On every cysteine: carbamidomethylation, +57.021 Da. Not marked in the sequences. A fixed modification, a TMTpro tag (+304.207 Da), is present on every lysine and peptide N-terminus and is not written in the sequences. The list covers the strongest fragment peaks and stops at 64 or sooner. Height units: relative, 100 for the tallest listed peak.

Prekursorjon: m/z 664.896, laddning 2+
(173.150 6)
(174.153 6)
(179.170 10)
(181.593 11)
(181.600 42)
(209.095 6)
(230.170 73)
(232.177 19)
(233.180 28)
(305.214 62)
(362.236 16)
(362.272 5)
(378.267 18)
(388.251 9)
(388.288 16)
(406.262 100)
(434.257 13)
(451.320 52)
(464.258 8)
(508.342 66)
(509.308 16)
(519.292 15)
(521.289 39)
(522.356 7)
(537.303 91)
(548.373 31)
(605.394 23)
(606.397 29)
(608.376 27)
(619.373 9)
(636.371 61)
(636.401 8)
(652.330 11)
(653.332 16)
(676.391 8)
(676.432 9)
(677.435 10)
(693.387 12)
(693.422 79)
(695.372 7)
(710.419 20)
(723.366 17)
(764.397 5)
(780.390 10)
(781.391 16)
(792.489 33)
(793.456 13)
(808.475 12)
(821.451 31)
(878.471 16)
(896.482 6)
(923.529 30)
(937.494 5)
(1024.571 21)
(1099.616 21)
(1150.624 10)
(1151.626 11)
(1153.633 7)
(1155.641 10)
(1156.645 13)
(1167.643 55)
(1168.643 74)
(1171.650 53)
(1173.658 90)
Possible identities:
1. TMVGQGK | 0.99
Mods: only the fixed ones | Elemental formula: C45[13C]14H103N11[15N]4O16S | Calculated monoisotopic mass: 1327.7779 Da | Share of listed intensity explained: 45% | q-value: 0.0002 | From protein: Delta-1-pyrroline-5-carboxylate dehydrogenase, mitochondrial (Aldh4a1, Q8CHT0) | Position in protein: 146-152 | Species: Mus musculus | Measured neutral mass: 1327.777 Da | Order not fixed by the main ion series: none
Annotation:
m/z 305.214: intact tag
m/z 378.267: a1
m/z 406.262: b1
m/z 451.320: y1
m/z 508.342: y2
m/z 509.308: a2
m/z 519.292: b2-H2O
m/z 537.303: b2
m/z 608.376: a3
m/z 619.373: y3-NH3
m/z 636.371: b3
m/z 636.401: y3
m/z 676.391: y4-NH3
m/z 693.387: b4
m/z 693.422: y4
m/z 792.489: y5
m/z 793.456: a5
m/z 821.451: b5
m/z 878.471: b6
m/z 923.529: y6
Looks chimeric with: TDMAGPK [z=2] - b2 521.289, y2 548.373, y3 605.394, b3 652.330, y4 676.432, b4 723.366, b5 780.390

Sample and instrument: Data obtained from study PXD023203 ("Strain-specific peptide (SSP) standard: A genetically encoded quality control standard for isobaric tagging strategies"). The sample was taken from Mus musculus. A TMTpro 16-plex reference sample built from liver proteomes of eight genetically divergent mouse strains serves as a standard to measure reporter-ion interference, using peptides carrying strain-specific missense variants. The same mixed standard was injected in triplicate with three acquisition methods (high-resolution MS2, SPS-MS3, real-time-search MS3), each with and without FAIMS ion mobility. Sample conditions: material: liver; mixed channels: liver from 8 mouse strains (129S1/SvImJ, A/J, C57BL/6J, CAST/EiJ, NOD/ShiLtJ, NZO/HlLtJ, PWK/PhJ, WSB/EiJ). The proteins had been digested by trypsin. Run on Orbitrap Eclipse, fragmented with HCD.